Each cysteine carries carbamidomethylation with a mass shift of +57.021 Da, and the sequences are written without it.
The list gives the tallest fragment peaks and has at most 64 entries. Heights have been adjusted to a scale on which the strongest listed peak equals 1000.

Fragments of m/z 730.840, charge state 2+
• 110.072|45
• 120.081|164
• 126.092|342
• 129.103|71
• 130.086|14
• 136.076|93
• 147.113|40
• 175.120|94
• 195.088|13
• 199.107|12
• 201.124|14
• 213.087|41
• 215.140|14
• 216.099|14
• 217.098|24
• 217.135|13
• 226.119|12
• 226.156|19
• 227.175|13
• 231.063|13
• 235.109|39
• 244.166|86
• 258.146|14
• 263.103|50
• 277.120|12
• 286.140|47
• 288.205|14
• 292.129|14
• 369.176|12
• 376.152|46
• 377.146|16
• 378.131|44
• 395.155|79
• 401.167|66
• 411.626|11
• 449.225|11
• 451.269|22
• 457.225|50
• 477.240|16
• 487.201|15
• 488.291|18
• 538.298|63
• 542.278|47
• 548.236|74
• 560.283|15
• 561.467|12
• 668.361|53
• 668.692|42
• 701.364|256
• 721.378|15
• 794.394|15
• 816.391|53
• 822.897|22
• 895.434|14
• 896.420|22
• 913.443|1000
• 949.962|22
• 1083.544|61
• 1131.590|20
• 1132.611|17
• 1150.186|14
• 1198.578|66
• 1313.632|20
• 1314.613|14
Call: FDDK[Acetyl]PDYSYLR, probability 99%
Modifications: acetylation on K4 | Molecular formula: C67H93N15O22 | Monoisotopic mass: 1459.6620 Da | Share of listed intensity explained: 76% | Bond coverage: 9 of 10 | Measured neutral mass: 1459.665 Da | Order taken from the database: F1-D2
Labelled peaks: y7 (913.443), imm(K(ac)-NH3) (126.092), y5 (701.364), imm(F) (120.081), y1 (175.120), imm(Y) (136.076), b4 (548.236), int DDK[Acetyl] (401.167), y9 (1198.578), y4 (538.298), y8 (1083.544), y6 (816.391), b2 (263.103), y7²⁺ (457.225), y8²⁺ (542.278), int DK[Acetyl] (286.140), int PDY (376.152), b3 (378.131), int PD (213.087), a2 (235.109), y7-NH3 (896.420), y3 (451.269), y7-H2O (895.434), y2 (288.205), int DK[Acetyl]-CO (258.146), int DD (231.063)

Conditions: In terms of species, the sample is from Homo sapiens. The protein sample was treated with trypsin for digestion. Peptides were fragmented with HCD.